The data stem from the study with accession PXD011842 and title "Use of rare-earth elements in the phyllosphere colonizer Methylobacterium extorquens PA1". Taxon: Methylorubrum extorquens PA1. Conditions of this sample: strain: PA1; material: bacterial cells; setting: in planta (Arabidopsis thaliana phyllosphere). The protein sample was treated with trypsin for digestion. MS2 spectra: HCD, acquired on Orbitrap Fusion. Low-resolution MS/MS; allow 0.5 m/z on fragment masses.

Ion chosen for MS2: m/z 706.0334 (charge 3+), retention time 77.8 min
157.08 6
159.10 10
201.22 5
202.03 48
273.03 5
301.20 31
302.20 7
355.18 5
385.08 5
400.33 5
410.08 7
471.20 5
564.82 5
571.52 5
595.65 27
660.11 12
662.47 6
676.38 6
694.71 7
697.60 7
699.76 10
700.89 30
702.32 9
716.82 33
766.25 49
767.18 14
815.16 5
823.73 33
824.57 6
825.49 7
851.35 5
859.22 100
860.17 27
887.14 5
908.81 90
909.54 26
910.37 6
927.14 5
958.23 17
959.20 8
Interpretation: SNVVADVIEGGGQIESVMRR - 90%
Modified residues: none
Elemental formula: C87H150N28O31S
Precursor error: +1.9 ppm
Bonds covered: 8 of 19
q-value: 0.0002
Precursor neutral mass: 2115.078 Da
Interpreted peaks:
y1-H2O: 157.08
b2: 202.03
a3: 273.03
b3: 301.20
b4: 400.33
b5: 471.20
y11 2+: 595.65
y12 2+: 660.11
y13 2+: 716.82
y14 2+: 766.25
y15 2+: 823.73
y16 2+: 859.22
y17 2+: 908.81
b9-H2O: 909.54
y18 2+: 958.23